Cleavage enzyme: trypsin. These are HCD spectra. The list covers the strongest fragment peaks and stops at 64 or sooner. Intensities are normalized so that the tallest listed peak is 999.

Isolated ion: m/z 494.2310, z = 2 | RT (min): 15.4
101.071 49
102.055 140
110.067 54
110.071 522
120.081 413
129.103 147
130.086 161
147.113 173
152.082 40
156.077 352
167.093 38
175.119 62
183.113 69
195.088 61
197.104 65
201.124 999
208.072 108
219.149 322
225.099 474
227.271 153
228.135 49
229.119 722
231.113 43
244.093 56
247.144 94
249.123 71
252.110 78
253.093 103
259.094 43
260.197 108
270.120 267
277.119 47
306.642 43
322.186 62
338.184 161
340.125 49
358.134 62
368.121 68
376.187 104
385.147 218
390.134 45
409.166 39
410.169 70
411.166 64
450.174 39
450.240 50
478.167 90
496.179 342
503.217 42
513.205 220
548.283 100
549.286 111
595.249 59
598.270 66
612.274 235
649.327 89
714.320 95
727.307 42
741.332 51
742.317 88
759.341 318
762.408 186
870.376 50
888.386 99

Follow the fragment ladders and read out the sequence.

The precursor ion (m/z 494.2310, charge 2+) has a neutral mass of 986.447 Da.

From a start of water plus a proton (19.018), the y ions read from the C-terminal end:
y1 156.077: +137.059 = H
y2 270.120: +114.043 = N
y3 385.147: +115.027 = D
y4 513.205: +128.058 = Q
y5 612.274: +99.069 = V
y6 759.341: +147.067 = F
y7 888.386: +129.045 = E
Going from the last y ion to the whole peptide (MH+): 99.07 = V

b ladder, read from the N-terminal end, beginning with a proton (1.007):
b2 229.119: +228.112 = a gap that may be D + L/I, or E + V, or M + P (this step gives no order)
b3 376.187: +147.068 = F

The match is the peptide VEFVQDNH. Its calculated mass is 986.446 Da.

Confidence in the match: confident
Labelled peaks:
mz,ion
101.071,immonium Q
102.055,immonium E
110.071,immonium H
120.081,immonium F
156.077,y1
201.124,a2
219.149,int FV-CO
228.135,int VQ
229.119,b2
244.093,int QD
247.144,int FV
249.123,int EF-CO
252.110,y2-H2O
253.093,y2-NH3
270.120,y2
277.119,int EF
306.642,y5(2+)
358.134,int QDN
368.121,y3-NH3
376.187,b3
385.147,y3
496.179,y4-NH3
513.205,y4
595.249,y5-NH3
612.274,y5
741.332,y6-H2O
742.317,y6-NH3
759.341,y6
870.376,y7-H2O
888.386,y7